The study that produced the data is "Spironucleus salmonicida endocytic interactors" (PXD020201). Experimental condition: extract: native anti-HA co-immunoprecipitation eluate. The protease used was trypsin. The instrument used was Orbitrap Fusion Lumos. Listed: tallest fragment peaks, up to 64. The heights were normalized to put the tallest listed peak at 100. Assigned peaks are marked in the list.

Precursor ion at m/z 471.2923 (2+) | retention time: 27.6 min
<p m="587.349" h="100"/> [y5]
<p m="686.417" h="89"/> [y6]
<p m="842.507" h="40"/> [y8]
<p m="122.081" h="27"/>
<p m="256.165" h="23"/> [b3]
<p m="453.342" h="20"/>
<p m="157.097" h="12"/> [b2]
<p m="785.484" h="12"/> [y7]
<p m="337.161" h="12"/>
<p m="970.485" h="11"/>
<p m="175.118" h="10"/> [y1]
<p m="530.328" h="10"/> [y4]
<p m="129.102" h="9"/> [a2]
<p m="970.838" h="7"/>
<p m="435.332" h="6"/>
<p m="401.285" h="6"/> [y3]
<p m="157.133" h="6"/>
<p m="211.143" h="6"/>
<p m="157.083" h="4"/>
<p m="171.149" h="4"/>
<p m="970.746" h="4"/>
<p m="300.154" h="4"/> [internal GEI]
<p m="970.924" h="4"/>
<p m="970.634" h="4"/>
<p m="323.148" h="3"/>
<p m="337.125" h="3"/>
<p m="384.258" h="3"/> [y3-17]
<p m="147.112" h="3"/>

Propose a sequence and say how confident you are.
VGVVGEILR - very strong

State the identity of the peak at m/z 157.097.
The ion b2 accounts for m/z 157.097: the first 2 residues (VG), charge 1+.